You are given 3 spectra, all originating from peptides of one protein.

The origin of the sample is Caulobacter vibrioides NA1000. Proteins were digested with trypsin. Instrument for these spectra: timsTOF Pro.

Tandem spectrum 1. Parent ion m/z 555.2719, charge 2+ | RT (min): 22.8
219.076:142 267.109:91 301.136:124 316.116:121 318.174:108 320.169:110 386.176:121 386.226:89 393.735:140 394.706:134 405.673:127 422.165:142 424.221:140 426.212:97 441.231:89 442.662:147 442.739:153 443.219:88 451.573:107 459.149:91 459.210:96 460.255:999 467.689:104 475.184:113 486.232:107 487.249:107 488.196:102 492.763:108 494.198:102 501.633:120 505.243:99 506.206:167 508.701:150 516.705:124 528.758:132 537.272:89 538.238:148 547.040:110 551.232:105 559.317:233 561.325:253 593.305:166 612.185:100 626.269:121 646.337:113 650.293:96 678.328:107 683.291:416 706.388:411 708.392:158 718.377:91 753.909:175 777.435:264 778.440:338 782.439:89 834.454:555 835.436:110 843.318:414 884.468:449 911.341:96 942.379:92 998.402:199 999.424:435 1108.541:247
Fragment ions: 443.22 -> y4-NH3, 460.26 -> y4, 551.23 -> b5, 559.32 -> y5, 650.29 -> b6, 706.39 -> y6, 777.44 -> y7, 834.45 -> y8
Possible sequences:
1. M[Oxidation]QGAFVPSTR	near certain

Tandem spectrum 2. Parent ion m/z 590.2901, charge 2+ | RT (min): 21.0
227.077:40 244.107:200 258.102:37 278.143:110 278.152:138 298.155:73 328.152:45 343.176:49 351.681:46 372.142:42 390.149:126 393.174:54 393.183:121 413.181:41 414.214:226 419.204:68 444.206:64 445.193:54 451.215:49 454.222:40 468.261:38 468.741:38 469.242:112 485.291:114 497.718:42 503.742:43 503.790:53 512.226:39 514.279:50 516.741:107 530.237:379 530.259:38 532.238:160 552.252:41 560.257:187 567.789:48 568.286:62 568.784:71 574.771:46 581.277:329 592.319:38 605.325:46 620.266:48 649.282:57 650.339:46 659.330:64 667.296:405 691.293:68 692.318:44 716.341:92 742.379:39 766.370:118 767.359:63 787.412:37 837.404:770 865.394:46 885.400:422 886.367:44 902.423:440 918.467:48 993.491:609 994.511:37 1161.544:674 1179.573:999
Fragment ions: 244.11 -> b2, 278.15 -> y2, 343.18 -> b3, 390.15 -> internal HHD, 393.18 -> y3, 414.21 -> b4, 419.20 -> y7++, 468.74 -> y8++, 512.23 -> y4-H2O, 530.24 -> y4, 581.28 -> prec-H2O++, 649.28 -> y5-H2O, 650.34 -> b6, 667.30 -> y5, 766.37 -> y6, 837.40 -> y7, 902.42 -> b8, 918.47 -> y8-H2O, 993.49 -> y9, 1179.57 -> prec
Possible sequences:
1. WGVAVHHDMK	near certain

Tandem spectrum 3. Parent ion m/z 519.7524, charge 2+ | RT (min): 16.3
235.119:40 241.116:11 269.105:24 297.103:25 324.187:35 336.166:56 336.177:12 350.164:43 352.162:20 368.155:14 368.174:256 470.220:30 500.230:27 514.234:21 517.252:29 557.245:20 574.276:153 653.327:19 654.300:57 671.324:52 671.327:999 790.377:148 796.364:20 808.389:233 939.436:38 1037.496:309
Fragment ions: 235.12 -> internal HP, 269.11 -> internal MH, 336.17 -> y6++, 350.16 -> b3-H2O, 368.17 -> b3, 470.22 -> y8++, 500.23 -> y4-NH3, 517.25 -> y4, 557.25 -> y5-NH3, 574.28 -> y5, 654.30 -> y6-NH3, 671.33 -> y6, 808.39 -> y7, 939.44 -> y8
Possible sequences:
1. VMHPGPMNR	near certain

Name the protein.
Aspartate carbamoyltransferase catalytic subunit (pyrB, Q9A5K4).

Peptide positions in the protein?
WGVAVHHDMK (221-230), MQGAFVPSTR (249-258), VMHPGPMNR (280-288).

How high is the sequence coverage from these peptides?
Residue count: 29 covered of 332 total (9%).